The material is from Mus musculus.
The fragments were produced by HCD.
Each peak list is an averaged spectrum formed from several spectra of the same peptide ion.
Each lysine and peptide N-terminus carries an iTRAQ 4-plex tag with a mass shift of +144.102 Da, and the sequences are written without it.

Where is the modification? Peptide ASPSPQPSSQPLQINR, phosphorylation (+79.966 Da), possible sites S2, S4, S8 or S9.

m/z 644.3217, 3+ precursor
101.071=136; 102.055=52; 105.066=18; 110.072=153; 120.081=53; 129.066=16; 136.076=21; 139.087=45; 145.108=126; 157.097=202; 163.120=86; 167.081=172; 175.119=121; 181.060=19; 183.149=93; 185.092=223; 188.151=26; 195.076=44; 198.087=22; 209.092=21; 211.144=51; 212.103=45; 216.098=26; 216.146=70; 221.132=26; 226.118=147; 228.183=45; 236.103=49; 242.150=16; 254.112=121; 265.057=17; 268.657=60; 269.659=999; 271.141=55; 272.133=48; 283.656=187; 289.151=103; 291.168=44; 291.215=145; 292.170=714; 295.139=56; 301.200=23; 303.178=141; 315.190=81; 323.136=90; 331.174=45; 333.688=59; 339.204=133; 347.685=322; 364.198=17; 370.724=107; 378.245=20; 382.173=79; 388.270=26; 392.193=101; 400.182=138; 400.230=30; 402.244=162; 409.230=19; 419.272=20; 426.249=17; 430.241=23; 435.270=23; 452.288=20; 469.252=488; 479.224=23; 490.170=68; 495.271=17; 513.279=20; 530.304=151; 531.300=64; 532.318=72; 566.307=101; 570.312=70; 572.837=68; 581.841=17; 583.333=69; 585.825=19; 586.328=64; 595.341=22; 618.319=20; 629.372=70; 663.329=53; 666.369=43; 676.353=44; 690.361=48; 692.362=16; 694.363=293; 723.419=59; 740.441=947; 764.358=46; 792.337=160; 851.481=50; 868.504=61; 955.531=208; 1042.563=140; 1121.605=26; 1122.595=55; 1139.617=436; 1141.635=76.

Answer: S4 (ASPS(ph)PQPSSQPLQINR). On the basis of b2 at 303.178 and b3 at 400.230, the site that fits is S4, not S2. S4 accounts for b6 at 792.337, y9 at 1042.563 and y10 at 1139.617, which S8 cannot do. Take b6 at 792.337, y8 at 955.531 and y10 at 1139.617: this evidence fits S4 and not S9.

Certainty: 99%
Peaks accounted for: 740.441 y6; 469.252 b4-H3PO4; 1139.617 y10; 694.363 b6-H3PO4; 955.531 y8; 402.244 y3; 792.337 b6; 530.304 y4; 303.178 b2; 1042.563 y9; 400.182 QPSS internal; 101.071 immonium Q; 339.204 QPL internal; 145.108 whole tag; 175.119 y1; 370.724 y6++; 566.307 b5-H3PO4; 570.312 y10++; 216.146 b1; 490.170 PS(ph)PQ internal; 531.300 y4 isotope; 868.504 y7; 723.419 y6-NH3; 1122.595 y10-NH3; 851.481 y7-NH3; 272.133 y2-NH3; 400.230 b3; 1121.605 y10-H2O; 188.151 a1; 452.288 PLQI internal; 513.279 y4-NH3